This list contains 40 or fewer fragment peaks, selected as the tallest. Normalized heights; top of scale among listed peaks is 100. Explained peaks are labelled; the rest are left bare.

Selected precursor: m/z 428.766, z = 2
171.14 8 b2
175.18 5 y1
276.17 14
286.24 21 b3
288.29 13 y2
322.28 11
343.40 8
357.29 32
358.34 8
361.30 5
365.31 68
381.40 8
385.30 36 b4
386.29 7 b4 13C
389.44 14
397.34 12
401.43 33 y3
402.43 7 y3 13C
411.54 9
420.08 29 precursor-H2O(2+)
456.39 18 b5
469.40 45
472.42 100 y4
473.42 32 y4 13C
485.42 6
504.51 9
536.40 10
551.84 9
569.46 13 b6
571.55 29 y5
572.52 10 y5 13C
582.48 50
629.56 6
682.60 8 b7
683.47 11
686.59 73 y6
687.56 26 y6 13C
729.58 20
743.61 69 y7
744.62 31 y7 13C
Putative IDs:
#1 IGDVALLR | very high
Modified residues: none
Formula: C38H69N11O11
Monoisotopic mass: 855.5178 Da
Bond coverage: 7 of 7
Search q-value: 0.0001
Precursor neutral mass: 855.517 Da

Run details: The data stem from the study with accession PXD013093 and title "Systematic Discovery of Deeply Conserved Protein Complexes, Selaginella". Species of origin: Selaginella moellendorffii. Sample details: run type: fraction series; material: green tissue; extract: native protein extract, size exclusion chromatography; fraction: SEC fraction 26. Digestion was done with trypsin. What were the spectra measured on? Orbitrap Fusion Lumos. Expect fragment mass errors of up to 0.5 m/z.